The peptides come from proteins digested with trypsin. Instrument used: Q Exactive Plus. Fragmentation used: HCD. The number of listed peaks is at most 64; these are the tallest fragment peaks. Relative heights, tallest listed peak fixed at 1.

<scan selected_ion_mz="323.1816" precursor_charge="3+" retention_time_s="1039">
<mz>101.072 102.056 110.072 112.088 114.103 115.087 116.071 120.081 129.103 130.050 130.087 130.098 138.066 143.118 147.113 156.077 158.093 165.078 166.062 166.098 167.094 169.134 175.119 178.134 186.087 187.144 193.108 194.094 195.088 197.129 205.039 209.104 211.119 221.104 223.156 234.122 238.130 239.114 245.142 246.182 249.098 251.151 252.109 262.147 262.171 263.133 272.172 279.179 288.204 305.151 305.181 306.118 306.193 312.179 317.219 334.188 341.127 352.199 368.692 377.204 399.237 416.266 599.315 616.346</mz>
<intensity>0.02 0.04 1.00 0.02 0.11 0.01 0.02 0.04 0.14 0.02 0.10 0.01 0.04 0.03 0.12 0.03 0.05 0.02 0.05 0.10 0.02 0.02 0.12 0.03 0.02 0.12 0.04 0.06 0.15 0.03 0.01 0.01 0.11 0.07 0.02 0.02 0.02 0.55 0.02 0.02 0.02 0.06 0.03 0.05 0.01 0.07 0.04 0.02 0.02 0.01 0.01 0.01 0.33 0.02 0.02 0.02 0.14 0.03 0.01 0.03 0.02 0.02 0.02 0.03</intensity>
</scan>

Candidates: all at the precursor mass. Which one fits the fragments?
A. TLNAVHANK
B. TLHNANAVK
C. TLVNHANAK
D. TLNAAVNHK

TLHNANAVK, labeled B. Ion matches (b and y): 2 for A, 6 for B, 2 for C and 2 for D.

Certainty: 0.99
What each peak is: H immonium 110.072, y1-H2O 129.103, y1-NH3 130.087, y1 147.113, a2 187.144, b2-H2O 197.129, y2 246.182, y3 317.219, b3-H2O 334.188, b3 352.199, y7-NH3²⁺ 368.692, y7²⁺ 377.204, y6-NH3 599.315, y6 616.346